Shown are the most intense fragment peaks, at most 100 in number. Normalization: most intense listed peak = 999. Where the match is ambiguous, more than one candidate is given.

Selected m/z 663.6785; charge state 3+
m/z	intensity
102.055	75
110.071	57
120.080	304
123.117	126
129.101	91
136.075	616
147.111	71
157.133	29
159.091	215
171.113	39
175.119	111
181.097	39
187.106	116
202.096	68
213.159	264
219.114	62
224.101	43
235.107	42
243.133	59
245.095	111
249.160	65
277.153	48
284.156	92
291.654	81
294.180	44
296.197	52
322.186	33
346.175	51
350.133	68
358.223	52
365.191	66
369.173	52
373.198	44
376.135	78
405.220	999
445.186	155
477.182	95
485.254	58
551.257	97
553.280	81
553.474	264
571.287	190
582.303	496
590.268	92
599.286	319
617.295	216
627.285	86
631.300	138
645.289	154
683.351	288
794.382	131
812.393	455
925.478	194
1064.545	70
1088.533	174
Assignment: VIVPM(ox)MTLYLETPYFR
Assignment confidence: low
Competing matches: VIVPMM(ox)TLYLETPYFR (low)
Observed mass: 1988.014 Da
Fragment assignments (top candidate): 136.075 is imm. Y, 582.303 is y4, 812.393 is y6, 120.080 is imm. F, 683.351 is y5, 213.159 is b2, 925.478 is y7, 1088.533 is y8, 794.382 is y6-H2O, 175.119 is y1, 245.095 is internal PM(ox), 477.182 is internal PM(ox)MT, 590.268 is internal PM(ox)MTL, 291.654 is y4++, 376.135 is internal PM(ox)M, 102.055 is imm. E, 1064.545 is b9, 249.160 is internal LY-CO, 243.133 is internal LE, 485.254 is y3, 277.153 is internal LY, 322.186 is y2

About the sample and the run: Protease for the digest: trypsin.